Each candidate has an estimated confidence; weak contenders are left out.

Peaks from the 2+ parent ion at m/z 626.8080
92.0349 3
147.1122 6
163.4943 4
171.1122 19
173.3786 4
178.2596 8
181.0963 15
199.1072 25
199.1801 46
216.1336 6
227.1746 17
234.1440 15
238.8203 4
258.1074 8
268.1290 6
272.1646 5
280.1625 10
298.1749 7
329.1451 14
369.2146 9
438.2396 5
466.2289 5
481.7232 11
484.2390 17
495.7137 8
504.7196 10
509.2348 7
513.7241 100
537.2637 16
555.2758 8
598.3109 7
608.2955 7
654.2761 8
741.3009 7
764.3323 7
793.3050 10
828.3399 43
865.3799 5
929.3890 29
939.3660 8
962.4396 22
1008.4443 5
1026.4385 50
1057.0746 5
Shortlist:
1. IIPTSSGTM[+15.9949]DSK: confident
Chemical formula: C51H89N13O21S
Theoretical neutral mass: 1251.6017 Da
Intensity explained: 68%
Bond coverage: 7 of 11
Matched peaks:
- 147.1122: y1
- 171.1122: internal-PT-28
- 181.0963: internal-PT-18
- 199.1072: internal-PT
- 199.1801: a2
- 216.1336: y2-18
- 227.1746: b2
- 234.1440: y2
- 481.7232: y10-64^2+
- 504.7196: y10-18^2+
- 513.7241: y10^2+
- 654.2761: y6
- 741.3009: y7
- 828.3399: y8
- 929.3890: y9
- 962.4396: y10-64
- 1026.4385: y10

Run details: Sample conditions: organism: Saccharomyces cerevisiae. Protein cleavage by trypsin. Acquired with HCD fragmentation.